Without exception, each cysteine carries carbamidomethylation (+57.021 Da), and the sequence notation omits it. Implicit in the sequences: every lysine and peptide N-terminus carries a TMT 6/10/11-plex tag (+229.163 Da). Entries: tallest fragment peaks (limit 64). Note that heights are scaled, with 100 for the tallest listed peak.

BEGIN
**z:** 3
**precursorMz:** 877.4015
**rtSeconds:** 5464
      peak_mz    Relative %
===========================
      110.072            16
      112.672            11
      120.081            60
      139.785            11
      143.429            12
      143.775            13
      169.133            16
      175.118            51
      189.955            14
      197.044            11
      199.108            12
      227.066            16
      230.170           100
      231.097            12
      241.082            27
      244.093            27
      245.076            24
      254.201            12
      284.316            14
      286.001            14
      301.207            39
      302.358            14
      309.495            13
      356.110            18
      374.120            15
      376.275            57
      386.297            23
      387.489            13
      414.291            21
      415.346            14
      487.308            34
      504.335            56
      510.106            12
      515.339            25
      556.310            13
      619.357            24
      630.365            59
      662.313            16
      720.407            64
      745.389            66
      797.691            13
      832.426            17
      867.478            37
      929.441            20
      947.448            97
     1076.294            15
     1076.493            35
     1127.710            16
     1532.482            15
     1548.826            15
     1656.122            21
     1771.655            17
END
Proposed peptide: ALTDDSDENEEEDAFTDQK
Confidence: 99%
PTMs: only the fixed ones; Molecular formula: C103[13C]8H170N24[15N]2O47; Calculated monoisotopic mass: 2629.1921 Da; Mass error: -3.6 ppm; Explained intensity: 67%; Backbone bonds with an ion: 13 of 18; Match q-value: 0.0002; From protein: InaD-like protein (PATJ, Q8NI35); Protein positions: 1207-1225; Species: Homo sapiens; Order not fixed by the main ion series: N9-A14
Marked peaks: 230.170 tag ion | 947.448 b(7) | 745.389 b(5) | 720.407 y(4) | 120.081 immonium F | 630.365 b(4) | 376.275 y(1) | 504.335 y(2) | 301.207 b(1) | 867.478 y(5) | 1076.493 b(8) | 487.308 y(2)-NH3 | 244.093 EN internal | 515.339 b(3) | 245.076 DE internal | 619.357 y(3) | 386.297 a(2) | 414.291 b(2) | 929.441 b(7)-H2O | 356.110 EED-H2O internal | 832.426 b(6) | 227.066 DE-H2O internal | 374.120 EED internal

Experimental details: The origin of the sample is Homo sapiens. Sample conditions: strain: KKU-213; material: biliary tract cancer cells; extract: whole proteome. The sample was digested using trypsin. The instrument used was Q Exactive.